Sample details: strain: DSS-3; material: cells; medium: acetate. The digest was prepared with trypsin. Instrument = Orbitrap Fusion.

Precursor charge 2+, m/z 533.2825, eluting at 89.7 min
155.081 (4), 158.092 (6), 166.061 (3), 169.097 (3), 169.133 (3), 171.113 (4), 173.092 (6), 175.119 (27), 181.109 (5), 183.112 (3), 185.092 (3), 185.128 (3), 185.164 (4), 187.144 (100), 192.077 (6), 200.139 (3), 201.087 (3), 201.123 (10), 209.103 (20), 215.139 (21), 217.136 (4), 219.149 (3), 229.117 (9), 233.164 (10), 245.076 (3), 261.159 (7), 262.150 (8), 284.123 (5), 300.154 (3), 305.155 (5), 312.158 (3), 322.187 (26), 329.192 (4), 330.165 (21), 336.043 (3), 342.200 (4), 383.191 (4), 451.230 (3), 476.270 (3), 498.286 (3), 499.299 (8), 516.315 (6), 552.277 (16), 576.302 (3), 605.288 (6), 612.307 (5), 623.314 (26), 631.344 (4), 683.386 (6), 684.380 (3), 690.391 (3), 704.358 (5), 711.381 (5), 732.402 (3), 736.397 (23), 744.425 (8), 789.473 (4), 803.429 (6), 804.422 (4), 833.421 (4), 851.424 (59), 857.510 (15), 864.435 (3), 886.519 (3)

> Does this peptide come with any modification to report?
No modification to report.

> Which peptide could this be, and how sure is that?
  TLDLATEFR | very high

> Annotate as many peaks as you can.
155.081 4 internal AT-H2O
158.092 6 y1-NH3
166.061 3 ?
169.097 3 ?
169.133 3 ?
171.113 4 ?
173.092 6 internal AT
175.119 27 y1
181.109 5 ?
183.112 3 ?
185.092 3 ?
185.128 3 internal LA
185.164 4 ?
187.144 100 a2
192.077 6 ?
200.139 3 ?
201.087 3 ?
201.123 10 internal LD-CO
209.103 20 ?
215.139 21 b2
217.136 4 ?
219.149 3 ?
229.117 9 internal LD
233.164 10 ?
245.076 3 ?
261.159 7 ?
262.150 8 ?
284.123 5 ?
300.154 3 internal DLA
305.155 5 ?
312.158 3 y5^2
322.187 26 y2
329.192 4 ?
330.165 21 b3
336.043 3 ?
342.200 4 internal LDL
383.191 4 ?
451.230 3 y3
476.270 3 ?
498.286 3 ?
499.299 8 ?
516.315 6 ?
552.277 16 y4
576.302 3 ?
605.288 6 ?
612.307 5 ?
623.314 26 y5
631.344 4 ?
683.386 6 ?
684.380 3 ?
690.391 3 ?
704.358 5 ?
711.381 5 ?
732.402 3 ?
736.397 23 y6
744.425 8 ?
789.473 4 ?
803.429 6 ?
804.422 4 ?
833.421 4 y7-H2O
851.424 59 y7
857.510 15 ?
864.435 3 ?
886.519 3 ?

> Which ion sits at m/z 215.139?
The peak at m/z 215.139 comes from b2, that is, the first 2 residues (TL), charge 1+.

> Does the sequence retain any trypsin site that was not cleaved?
None present.

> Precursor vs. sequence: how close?
The calculated m/z comes out at 533.2824, for an error of +0.2 ppm.

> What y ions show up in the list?
y1, y2, y3, y4, y5, y6 and y7.